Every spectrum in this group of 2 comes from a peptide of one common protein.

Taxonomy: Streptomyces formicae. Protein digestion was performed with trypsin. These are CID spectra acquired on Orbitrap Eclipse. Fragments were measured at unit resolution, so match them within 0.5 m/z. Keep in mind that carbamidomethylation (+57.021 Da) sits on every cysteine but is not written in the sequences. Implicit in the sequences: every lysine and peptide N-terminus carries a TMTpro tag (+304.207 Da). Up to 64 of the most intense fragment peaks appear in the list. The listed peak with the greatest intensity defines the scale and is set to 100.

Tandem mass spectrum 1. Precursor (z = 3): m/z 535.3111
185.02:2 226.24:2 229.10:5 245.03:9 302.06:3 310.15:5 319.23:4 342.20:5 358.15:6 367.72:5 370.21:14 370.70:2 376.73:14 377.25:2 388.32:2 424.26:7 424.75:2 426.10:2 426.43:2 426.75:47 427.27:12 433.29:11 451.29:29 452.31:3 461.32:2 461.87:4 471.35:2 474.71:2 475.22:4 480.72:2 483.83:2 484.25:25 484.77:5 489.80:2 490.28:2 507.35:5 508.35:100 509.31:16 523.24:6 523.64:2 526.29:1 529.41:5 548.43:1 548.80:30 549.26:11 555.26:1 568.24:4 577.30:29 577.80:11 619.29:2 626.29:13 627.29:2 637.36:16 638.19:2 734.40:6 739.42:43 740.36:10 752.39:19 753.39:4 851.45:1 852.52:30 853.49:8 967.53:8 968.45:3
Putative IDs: {"SYALLDEGK": 0.99}
Explained peaks: y3++ = 319.23, y4-H2O++ = 367.72, b4++ = 370.21, y4++ = 376.73, y5-H2O++ = 424.26, b5++ = 426.75, y5++ or y1-H2O = 433.29, y1 = 451.29, y1 M+1 = 452.31, b6-H2O++ = 475.22, b6++ = 484.25, y2 = 508.35, y2 M+1 = 509.31, b7++ = 548.80, b2 = 555.26, b8-H2O++ = 568.24, b8++ = 577.30, y3-H2O = 619.29, b3 = 626.29, b3 M+1 = 627.29, y3 = 637.36, y3 M+1 = 638.19, y4-H2O = 734.40, b4 = 739.42, b4 M+1 = 740.36, y4 = 752.39, y4 M+1 = 753.39, b5 = 852.52, b5 M+1 = 853.49, b6 = 967.53, b6 M+1 = 968.45

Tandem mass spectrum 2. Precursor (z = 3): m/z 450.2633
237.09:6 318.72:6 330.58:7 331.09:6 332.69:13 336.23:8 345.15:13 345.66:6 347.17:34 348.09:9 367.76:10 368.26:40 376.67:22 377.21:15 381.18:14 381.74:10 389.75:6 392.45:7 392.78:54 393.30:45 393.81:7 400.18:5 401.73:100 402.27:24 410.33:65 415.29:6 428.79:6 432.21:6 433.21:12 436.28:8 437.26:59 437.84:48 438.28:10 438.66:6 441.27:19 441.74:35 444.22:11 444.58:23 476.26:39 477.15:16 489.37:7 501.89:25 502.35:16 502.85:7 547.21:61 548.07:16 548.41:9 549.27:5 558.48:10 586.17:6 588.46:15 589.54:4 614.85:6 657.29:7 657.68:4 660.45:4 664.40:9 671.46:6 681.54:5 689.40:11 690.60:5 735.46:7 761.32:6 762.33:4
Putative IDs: {"AIVTLAEGDR": 0.99}
Explained peaks: y3 = 347.17, y7++ = 381.18, b5-H2O++ = 392.78, b5++ = 401.73, b6++ = 437.26, prec-H2O+++ = 444.58, y4 = 476.26, y4 M+1 = 477.15, b2 = 489.37, b7++ = 501.89, y5 = 547.21, y5 M+1 = 548.07, b3 = 588.46, b3 M+1 = 589.54, y6 = 660.45, b4-H2O = 671.46, b4 = 689.40, b4 M+1 = 690.60, y7 = 761.32, y7 M+1 = 762.33

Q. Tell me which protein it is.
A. Large ribosomal subunit protein uL23 (rplW, A0A291QEF4).

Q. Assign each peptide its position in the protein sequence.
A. SYALLDEGK (60-68), AIVTLAEGDR (122-131).

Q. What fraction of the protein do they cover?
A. Of 139 residues, they cover 19 (14%).